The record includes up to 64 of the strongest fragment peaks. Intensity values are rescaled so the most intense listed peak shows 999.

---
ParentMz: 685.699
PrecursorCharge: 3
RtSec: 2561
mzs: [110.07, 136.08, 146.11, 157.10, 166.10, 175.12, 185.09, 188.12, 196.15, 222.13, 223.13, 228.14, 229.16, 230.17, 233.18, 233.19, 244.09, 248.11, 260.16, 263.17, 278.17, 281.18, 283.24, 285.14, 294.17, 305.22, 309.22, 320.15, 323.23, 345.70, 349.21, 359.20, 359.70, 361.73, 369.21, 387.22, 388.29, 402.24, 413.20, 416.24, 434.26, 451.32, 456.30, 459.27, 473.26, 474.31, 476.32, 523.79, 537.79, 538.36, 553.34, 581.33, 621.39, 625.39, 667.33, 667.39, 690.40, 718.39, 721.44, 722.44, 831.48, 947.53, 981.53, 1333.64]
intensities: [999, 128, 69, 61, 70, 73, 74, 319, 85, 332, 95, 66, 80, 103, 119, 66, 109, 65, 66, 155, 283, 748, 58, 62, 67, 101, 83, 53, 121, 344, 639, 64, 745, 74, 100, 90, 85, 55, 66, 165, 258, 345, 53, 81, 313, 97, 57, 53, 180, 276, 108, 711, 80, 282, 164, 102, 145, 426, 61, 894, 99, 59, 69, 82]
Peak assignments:
  110.07 immonium H
  722.44 y4
  359.70 b3++
  581.33 b2
  718.39 b3
  451.32 y1
  473.26 b5++
  625.39 y3
  538.36 y2
  434.26 b1
  537.79 b6++
  416.24 b4++
  667.33 b9++
  690.40 a3
  244.09 internal NE
  553.34 a2
  305.22 tag ion
  831.48 b4
  1333.64 b9
  361.73 y4++
  185.09 internal PS
  981.53 y7
  228.14 internal LN
  285.14 internal FH
  157.10 internal PS-CO
Putative peptide: [TMTpro]-EFHLNESGDPSSK[TMTpro] - 0.99
Modified residues: a TMTpro tag on the N-terminus and a TMTpro tag on K13
Monoisotopic mass: 2054.0566 Da
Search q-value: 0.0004
Neutral mass: 2054.075 Da
Stretches of unproven order: S7-D9

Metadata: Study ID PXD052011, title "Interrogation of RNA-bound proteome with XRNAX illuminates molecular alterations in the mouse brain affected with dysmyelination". Sample: Mus musculus. The study used XRNAX RNA-protein interactome capture after UV crosslinking of mouse brain homogenates to profile RNA-bound proteins in dysmyelinated (shiverer) brain compared with wild type, alongside whole brain proteomics. Homogenization by cryo-pulverization or Dounce homogenization was also compared. Samples were TMT-multiplexed, so each run holds several conditions. Experimental condition: material: whole brain. Protease for the digest: trypsin. For these measurements the instrument was Q Exactive HF-X and fragmentation was done by HCD.